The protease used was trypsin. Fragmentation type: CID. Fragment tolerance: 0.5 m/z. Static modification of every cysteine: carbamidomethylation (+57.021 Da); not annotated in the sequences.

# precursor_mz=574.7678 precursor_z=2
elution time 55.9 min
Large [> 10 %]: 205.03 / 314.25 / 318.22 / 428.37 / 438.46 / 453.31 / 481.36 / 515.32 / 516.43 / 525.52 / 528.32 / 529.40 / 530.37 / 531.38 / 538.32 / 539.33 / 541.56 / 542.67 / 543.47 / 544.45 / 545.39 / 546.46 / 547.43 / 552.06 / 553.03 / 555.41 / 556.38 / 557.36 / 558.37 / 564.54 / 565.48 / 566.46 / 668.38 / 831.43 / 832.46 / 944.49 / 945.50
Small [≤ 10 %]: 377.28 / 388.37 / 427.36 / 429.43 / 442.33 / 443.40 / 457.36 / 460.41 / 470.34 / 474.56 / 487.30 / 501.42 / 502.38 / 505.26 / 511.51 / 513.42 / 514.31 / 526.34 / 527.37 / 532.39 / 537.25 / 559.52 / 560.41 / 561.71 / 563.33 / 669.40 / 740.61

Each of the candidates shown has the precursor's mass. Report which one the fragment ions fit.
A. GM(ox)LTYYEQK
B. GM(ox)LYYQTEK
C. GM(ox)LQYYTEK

GM(ox)LYYQTEK, candidate B.

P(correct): 99%
Peak identities:
205.03: b_2
318.22: b_3
377.28: y_3
481.36: b_4
487.30: y_4-H2O
505.26: y_4
537.25: y_8-H2O++
668.38: y_5
669.40: y_5 iso1
831.43: y_6
832.46: y_6 iso1
944.49: y_7
945.50: y_7 iso1